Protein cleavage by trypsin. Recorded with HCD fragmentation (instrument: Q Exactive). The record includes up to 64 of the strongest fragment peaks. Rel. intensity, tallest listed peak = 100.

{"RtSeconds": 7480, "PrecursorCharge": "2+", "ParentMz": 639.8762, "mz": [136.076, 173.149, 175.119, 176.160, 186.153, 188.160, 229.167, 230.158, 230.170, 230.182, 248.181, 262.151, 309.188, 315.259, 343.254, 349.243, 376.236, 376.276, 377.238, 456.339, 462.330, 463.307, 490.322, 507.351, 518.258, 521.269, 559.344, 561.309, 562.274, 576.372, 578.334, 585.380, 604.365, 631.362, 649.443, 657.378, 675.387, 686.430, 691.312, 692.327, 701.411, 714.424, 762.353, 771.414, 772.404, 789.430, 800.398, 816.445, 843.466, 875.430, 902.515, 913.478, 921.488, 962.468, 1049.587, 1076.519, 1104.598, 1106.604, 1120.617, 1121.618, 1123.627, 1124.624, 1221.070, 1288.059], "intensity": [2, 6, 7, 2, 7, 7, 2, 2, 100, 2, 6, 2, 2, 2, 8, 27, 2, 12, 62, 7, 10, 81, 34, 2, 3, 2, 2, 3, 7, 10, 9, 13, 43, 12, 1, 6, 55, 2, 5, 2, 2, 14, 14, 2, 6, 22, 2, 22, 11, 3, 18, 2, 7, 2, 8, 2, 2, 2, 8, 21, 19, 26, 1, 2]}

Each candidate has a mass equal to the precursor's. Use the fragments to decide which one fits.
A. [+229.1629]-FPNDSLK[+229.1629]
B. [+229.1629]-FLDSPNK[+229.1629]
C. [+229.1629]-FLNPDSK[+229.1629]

[+229.1629]-FLNPDSK[+229.1629], choice C. Matches (b and y ions) = 3 for A, 5 for B and 11 for C.

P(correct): 0.99
Peak identities: 230.170 -> intact tag; 463.307 -> y2; 377.238 -> b1; 675.387 -> y4; 604.365 -> b3; 490.322 -> b2; 349.243 -> a1; 816.445 -> b5; 789.430 -> y5; 902.515 -> y6; 376.276 -> y1; 631.362 -> precursor-NH3 2+; 576.372 -> a3; 462.330 -> a2; 578.334 -> y3; 772.404 -> y5-NH3; 657.378 -> y4-H2O; 561.309 -> y3-NH3; 771.414 -> y5-H2O; 701.411 -> b4